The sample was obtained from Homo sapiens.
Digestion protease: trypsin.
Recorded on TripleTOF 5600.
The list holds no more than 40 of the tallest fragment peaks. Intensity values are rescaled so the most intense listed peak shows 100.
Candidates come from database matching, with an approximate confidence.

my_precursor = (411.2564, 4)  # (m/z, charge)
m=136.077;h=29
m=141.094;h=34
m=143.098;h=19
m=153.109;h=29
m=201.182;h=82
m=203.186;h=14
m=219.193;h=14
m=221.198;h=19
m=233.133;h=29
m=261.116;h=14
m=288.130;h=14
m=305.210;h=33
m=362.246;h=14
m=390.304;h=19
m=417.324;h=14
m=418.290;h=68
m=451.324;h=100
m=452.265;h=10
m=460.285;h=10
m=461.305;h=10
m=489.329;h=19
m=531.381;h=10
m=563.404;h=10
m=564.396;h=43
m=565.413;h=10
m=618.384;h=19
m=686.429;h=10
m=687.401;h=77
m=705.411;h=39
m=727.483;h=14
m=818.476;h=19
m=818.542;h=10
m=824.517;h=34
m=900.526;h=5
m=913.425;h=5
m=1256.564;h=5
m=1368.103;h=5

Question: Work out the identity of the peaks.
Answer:
451.324,y1 +K[iTRAQ8plex]
564.396,y2 +L
824.517,y4 +PY
418.290,b1 +[iTRAQ8plex]-I
489.329,b2 +A
618.384,b3 +E
705.411,b4 +S
687.401,b4-H2O
390.304,a1
136.077,immonium Y
305.210,cleaved tag

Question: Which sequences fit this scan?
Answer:
1. [iTRAQ8plex]-IAESIPYLK[iTRAQ8plex] [99%]

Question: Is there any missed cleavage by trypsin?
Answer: The peptide contains none.

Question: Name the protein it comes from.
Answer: Aspartyl/asparaginyl beta-hydroxylase (ASPH, Q12797), residues 504 to 512.